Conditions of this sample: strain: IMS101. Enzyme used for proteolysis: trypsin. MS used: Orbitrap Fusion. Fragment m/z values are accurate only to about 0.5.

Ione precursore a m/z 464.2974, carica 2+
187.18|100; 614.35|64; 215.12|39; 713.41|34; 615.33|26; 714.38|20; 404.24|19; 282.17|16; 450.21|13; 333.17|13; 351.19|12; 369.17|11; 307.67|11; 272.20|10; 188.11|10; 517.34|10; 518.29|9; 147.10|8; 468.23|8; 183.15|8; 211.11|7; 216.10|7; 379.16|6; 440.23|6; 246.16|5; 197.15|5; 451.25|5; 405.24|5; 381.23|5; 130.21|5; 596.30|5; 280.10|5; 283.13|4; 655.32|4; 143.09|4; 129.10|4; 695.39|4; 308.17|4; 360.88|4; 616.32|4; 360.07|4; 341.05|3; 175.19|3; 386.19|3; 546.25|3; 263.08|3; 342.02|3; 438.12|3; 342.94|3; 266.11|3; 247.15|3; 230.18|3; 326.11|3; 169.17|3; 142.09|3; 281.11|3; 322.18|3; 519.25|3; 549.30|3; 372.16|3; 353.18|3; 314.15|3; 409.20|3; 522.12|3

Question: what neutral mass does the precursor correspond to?
It is 926.580 Da, since (m/z − 1.00728) × 2 gives that value.

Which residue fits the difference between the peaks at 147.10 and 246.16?
The gap comes to 99.06. The residue that fits is valine (V), residue mass 99.07.

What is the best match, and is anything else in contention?
TIVPLASVK, 99%

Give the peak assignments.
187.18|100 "a2"; 614.35|64 "y6"; 215.12|39 "b2"; 713.41|34 "y7"; 615.33|26 "y6+i"; 714.38|20 "y7+i"; 404.24|19 "y4"; 282.17|16 "none"; 450.21|13 "none"; 333.17|13 "y3"; 351.19|12 "none"; 369.17|11 "none"; 307.67|11 "y6^2"; 272.20|10 "none"; 188.11|10 "none"; 517.34|10 "y5"; 518.29|9 "none"; 147.10|8 "y1"; 468.23|8 "none"; 183.15|8 "none"; 211.11|7 "none"; 216.10|7 "none"; 379.16|6 "none"; 440.23|6 "none"; 246.16|5 "y2"; 197.15|5 "b2-H2O"; 451.25|5 "none"; 405.24|5 "y4+i"; 381.23|5 "none"; 130.21|5 "none"; 596.30|5 "none"; 280.10|5 "none"; 283.13|4 "none"; 655.32|4 "none"; 143.09|4 "none"; 129.10|4 "y1-H2O"; 695.39|4 "y7-H2O"; 308.17|4 "none"; 360.88|4 "none"; 616.32|4 "none"; 360.07|4 "none"; 341.05|3 "none"; 175.19|3 "none"; 386.19|3 "y4-H2O"; 546.25|3 "none"; 263.08|3 "none"; 342.02|3 "none"; 438.12|3 "none"; 342.94|3 "none"; 266.11|3 "none"; 247.15|3 "none"; 230.18|3 "none"; 326.11|3 "none"; 169.17|3 "none"; 142.09|3 "none"; 281.11|3 "none"; 322.18|3 "none"; 519.25|3 "none"; 549.30|3 "none"; 372.16|3 "none"; 353.18|3 "none"; 314.15|3 "b3"; 409.20|3 "none"; 522.12|3 "none"

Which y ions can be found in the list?
y1, y2, y3, y4, y5, y6 and y7.

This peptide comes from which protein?
Nucleotide-diphospho-sugar transferase domain-containing protein (Tery_1488, Q115P8), residues 209 to 217.

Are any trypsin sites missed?
Missed cleavages: none.